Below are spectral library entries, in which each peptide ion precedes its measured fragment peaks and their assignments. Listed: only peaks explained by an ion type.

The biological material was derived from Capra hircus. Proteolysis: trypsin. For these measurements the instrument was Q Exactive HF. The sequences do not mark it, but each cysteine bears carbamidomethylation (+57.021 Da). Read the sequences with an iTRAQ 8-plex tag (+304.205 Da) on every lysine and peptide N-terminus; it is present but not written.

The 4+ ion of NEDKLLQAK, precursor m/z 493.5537
m/z 548.3120 I 1.00 (b4 2+)
m/z 451.3137 I 0.67 (y1)
m/z 305.2087 I 0.39 (intact tag)
m/z 663.3236 I 0.37 (b3)
m/z 604.8560 I 0.23 (b5 2+)
m/z 522.3527 I 0.22 (y2)
m/z 419.2518 I 0.21 (b1)
m/z 102.0549 I 0.16 (immonium E)
m/z 633.3818 I 0.13 (y3-NH3)
m/z 101.0710 I 0.08 (immonium Q)
m/z 539.7950 I 0.08 (b4-NH3 2+)
m/z 650.4141 I 0.06 (y3)
Certainty: 99%

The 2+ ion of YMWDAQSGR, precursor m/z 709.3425
m/z 518.2689 I 1.00 (y5)
m/z 175.1186 I 0.85 (y1)
m/z 158.0928 I 0.39 (y1-NH3)
m/z 468.2717 I 0.28 (b1)
m/z 159.0912 I 0.23 (immonium W)
m/z 440.2772 I 0.20 (a1)
m/z 112.0869 I 0.18 (immonium R-NH3)
m/z 819.3900 I 0.16 (y7)
m/z 101.0707 I 0.16 (immonium Q)
m/z 319.1744 I 0.14 (y3)
m/z 136.0759 I 0.14 (immonium Y)
m/z 950.4048 I 0.14 (y8)
m/z 302.1492 I 0.13 (y3-NH3)
m/z 373.1522 I 0.13 (WDA internal)
m/z 215.1144 I 0.13 (y2-NH3)
m/z 633.2886 I 0.12 (y6)
Certainty: 99%

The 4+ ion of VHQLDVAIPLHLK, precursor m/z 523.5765
m/z 110.0714 I 1.00 (immonium H)
m/z 449.2570 I 0.43 (b5 2+)
m/z 404.2771 I 0.32 (b1)
m/z 451.3142 I 0.23 (y1)
m/z 534.3095 I 0.19 (b7 2+)
m/z 564.3980 I 0.18 (y2)
m/z 335.2012 I 0.16 (b3 2+)
m/z 498.7913 I 0.16 (b6 2+)
m/z 541.3370 I 0.14 (b2)
m/z 351.2327 I 0.13 (y3 2+)
m/z 101.0711 I 0.12 (immonium Q)
m/z 305.2086 I 0.09 (intact tag)
m/z 701.4566 I 0.07 (y3)
m/z 271.1711 I 0.07 (b2 2+)
m/z 911.5958 I 0.07 (y5)
m/z 251.1505 I 0.07 (LH internal)
m/z 440.7446 I 0.07 (b5-NH3 2+)
m/z 215.1019 I 0.06 (DV internal)
m/z 286.1402 I 0.06 (DVA internal)
m/z 525.7978 I 0.06 (b7-NH3 2+)
m/z 456.3020 I 0.06 (y5 2+)
m/z 223.1564 I 0.05 (LH-CO internal)
m/z 513.3384 I 0.05 (a2)
m/z 376.2848 I 0.05 (a1)
m/z 490.2784 I 0.05 (b6-NH3 2+)
m/z 391.7429 I 0.04 (b4 2+)
m/z 328.1877 I 0.04 (LDV internal)
m/z 897.4954 I 0.04 (b5)
m/z 187.1083 I 0.04 (DV-CO internal)
m/z 266.1252 I 0.04 (HQ internal)
m/z 669.3958 I 0.03 (b3)
m/z 229.1186 I 0.02 (LD internal)
m/z 996.5837 I 0.02 (b6)
m/z 814.5370 I 0.02 (y4)
Certainty: 99%